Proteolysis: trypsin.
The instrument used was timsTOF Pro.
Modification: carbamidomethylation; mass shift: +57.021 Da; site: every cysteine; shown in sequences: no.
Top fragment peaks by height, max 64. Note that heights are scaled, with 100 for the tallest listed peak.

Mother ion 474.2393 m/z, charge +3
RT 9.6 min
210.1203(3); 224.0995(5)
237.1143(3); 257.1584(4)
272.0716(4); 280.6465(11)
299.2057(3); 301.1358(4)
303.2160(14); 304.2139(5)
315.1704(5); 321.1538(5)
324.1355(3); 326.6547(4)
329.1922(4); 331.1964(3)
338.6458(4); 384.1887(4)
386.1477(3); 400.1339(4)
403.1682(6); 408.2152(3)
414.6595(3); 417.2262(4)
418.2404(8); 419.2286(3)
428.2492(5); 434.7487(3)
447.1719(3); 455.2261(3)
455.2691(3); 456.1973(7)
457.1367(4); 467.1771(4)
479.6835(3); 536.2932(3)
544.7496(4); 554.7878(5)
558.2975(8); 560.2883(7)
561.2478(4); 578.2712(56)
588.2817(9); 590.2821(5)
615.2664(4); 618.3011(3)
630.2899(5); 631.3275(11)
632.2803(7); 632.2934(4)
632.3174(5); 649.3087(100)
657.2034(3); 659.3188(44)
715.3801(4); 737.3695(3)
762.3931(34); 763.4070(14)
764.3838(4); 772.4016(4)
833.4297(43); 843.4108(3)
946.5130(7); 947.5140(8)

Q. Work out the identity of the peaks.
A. 303.2160 = y2 | 418.2404 = y3 | 578.2712 = y4 | 649.3087 = y5 | 762.3931 = y6 | 833.4297 = y7 | 946.5130 = y8 | 618.3011 = y10²⁺ | 315.1704 = b3 | 588.2817 = b5 | 659.3188 = b6 | 772.4016 = b7 | 561.2478 = y4-NH3 | 632.2803 = y5-NH3 | 408.2152 = y7-H2O²⁺ | 321.1538 = b6-H2O²⁺ | 560.2883 = a5 | 631.3275 = a6 | 403.1682 = ECI internal | 947.5140 = y8 isotope

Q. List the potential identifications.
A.
- GKECIAIACDKR (prob. 99%)

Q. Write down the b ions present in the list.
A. b3, b5, b6 and b7.

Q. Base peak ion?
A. The annotation at m/z 649.3087 is y5, which stands for the last 5 residues (ACDKR), charge 1+.